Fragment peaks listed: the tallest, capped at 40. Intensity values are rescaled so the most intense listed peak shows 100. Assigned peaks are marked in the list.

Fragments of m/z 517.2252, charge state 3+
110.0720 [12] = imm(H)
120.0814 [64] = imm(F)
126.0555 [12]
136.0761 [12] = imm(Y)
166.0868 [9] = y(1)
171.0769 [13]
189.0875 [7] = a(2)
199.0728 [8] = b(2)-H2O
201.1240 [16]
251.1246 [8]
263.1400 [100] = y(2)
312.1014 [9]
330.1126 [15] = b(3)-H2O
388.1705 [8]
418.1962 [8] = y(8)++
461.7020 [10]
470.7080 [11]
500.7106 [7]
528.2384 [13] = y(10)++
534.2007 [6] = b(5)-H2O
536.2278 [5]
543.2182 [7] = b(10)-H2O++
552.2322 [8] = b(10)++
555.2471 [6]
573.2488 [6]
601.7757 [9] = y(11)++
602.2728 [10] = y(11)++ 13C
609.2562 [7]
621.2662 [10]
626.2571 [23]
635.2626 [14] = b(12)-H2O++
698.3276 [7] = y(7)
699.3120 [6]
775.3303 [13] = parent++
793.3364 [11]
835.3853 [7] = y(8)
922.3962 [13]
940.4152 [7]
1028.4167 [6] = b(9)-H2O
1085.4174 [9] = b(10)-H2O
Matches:
1) ESMFGYHGHGPSPF (99%)
PTMs: none | Theoretical neutral mass: 1548.6456 Da | Precursor error: +5.3 ppm | Share of listed intensity explained: 65% | Bonds covered: 7 of 13 | Protein match: DNA polymerase delta catalytic subunit (POLD1, P28340) | Precursor neutral mass: 1548.654 Da

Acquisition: Sample: Homo sapiens. HEK cells SILAC-labelled and pulsed with azidohomoalanine; newly synthesized proteins enriched by click chemistry (BONCAT) or whole lysate used; tryptic peptides fractionated by HILIC; LC-MS/MS on Q Exactive. Sample conditions: material: cultured cells; fraction: HILIC fraction 08. MS/MS fragmentation: HCD.